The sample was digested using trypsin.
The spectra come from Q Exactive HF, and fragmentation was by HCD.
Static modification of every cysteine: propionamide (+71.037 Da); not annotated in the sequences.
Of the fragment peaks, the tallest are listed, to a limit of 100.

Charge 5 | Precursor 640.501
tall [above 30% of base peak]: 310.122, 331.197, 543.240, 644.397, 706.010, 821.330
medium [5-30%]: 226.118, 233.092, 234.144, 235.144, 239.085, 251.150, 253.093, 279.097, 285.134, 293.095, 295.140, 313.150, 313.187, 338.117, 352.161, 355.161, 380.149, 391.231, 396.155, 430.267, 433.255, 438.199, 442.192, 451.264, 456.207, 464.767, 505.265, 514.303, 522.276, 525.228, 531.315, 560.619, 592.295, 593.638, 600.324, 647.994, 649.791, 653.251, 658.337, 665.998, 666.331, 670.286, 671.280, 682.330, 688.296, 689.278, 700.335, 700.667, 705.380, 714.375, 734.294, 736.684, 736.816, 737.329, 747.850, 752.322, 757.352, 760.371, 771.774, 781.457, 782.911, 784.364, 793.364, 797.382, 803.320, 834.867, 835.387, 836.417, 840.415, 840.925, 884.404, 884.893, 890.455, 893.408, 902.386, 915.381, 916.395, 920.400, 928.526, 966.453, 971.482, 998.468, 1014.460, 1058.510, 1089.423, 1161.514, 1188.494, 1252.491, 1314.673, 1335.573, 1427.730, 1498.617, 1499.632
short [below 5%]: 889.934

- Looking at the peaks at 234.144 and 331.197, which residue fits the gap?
  Spacing 97.053 -> proline (P), residue mass 97.053.

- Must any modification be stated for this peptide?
  No, nothing to report.

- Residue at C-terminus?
  Lysine [K].

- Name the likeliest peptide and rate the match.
  #1 SPQETYDVYCYVDHLDGDVFHLTVPSK 99%

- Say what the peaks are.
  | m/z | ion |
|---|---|
| 226.118 | int. PQ |
| 234.144 | y2+ |
| 251.150 | int. HL |
| 253.093 | int. DH |
| 279.097 | int. YD |
| 285.134 | int. FH |
| 295.140 | b3-H2O+ |
| 310.122 | int. YC-CO |
| 313.150 | b3+ |
| 313.187 | y3-H2O+ |
| 331.197 | y3+ |
| 338.117 | int. YC |
| 352.161 | int. VDH |
| 355.161 | int. PQE |
| 391.231 | y7++ |
| 430.267 | y4+ |
| 442.192 | b4+ |
| 451.264 | int. HLTV |
| 456.207 | int. PQET |
| 464.767 | y8++ |
| 514.303 | y9++ |
| 522.276 | y14+++ |
| 525.228 | b5-H2O+ |
| 531.315 | y5+ |
| 543.240 | b5+ |
| 560.619 | y15+++ |
| 593.638 | y16+++ |
| 600.324 | y11++ |
| 644.397 | y6+ |
| 647.994 | y17+++ |
| 688.296 | b6-H2O+ |
| 689.278 | b6-NH3+ |
| 705.380 | y13-H2O++ |
| 706.010 | y18+++ |
| 714.375 | y13++ |
| 734.294 | int. PQETYD |
| 760.371 | y19+++ |
| 781.457 | y7+ |
| 782.911 | y14++ |
| 803.320 | b7-H2O+ |
| 821.330 | b7+ |
| 840.415 | y15++ |
| 902.386 | b8-H2O+ |
| 920.400 | b8+ |
| 928.526 | y8+ |
| 971.482 | y17++ |
| 1058.510 | y18++ |
| 1314.673 | y12+ |
| 1427.730 | y13+ |

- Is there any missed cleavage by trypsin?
  The peptide contains none.

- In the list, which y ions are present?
  y2, y3, y4, y5, y6, y7, y8, y9, y11, y12, y13, y14, y15, y16, y17, y18 and y19.